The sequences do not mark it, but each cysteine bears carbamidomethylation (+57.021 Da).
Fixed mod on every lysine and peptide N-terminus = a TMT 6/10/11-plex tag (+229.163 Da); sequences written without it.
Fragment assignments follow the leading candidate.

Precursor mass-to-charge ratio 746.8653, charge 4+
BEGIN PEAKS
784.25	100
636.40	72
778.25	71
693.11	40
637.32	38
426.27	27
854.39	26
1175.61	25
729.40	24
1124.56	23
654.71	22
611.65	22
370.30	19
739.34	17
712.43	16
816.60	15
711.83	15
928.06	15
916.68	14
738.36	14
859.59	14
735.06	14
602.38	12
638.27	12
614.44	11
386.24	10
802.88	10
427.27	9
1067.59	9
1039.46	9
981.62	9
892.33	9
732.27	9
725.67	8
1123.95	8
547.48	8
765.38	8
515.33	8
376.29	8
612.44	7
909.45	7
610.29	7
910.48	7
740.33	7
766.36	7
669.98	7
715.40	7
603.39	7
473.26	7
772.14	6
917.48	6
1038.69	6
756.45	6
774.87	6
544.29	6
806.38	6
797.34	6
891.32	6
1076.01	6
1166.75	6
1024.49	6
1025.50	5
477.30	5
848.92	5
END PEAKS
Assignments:
426.27  y4
636.40  y6 +PL
765.38  y7 +E
909.45  y9 +GS
1024.49  y10 +D
1123.95  y21++
473.26  b3 +GGE
610.29  b4 +H
739.34  b5 +E
370.30  b5++
802.88  b13++
916.68  b15++ +LD
611.65  b15+++
1038.69  b17++ +ED
693.11  b17+++
711.83  b18+++ +G
427.27  y4 isotope
637.32  y6 isotope
740.33  b5 isotope
Leading candidate: GGEHEPPSRPCGLLDEDGSEPLPGPR, highly likely
Intensity explained: 35%
Bond coverage: 11 of 25
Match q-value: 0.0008
Species: Homo sapiens
Measured neutral mass: 2983.432 Da

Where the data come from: The sample was prepared from Homo sapiens. Conditions of this sample: run type: fraction series; strain: Jurkat; material: cells; health: T-cell acute lymphoblastic leukemia cell line; time: 4 hours; tmt channels: vehicle (DMSO) x3, ALV1 1 µM, ALV2 1 µM; fraction: 4. The digesting enzyme was trypsin. The fragmentation method was CID, and the measurements were made on Orbitrap Fusion Lumos. Expect fragment mass errors of up to 0.5 m/z.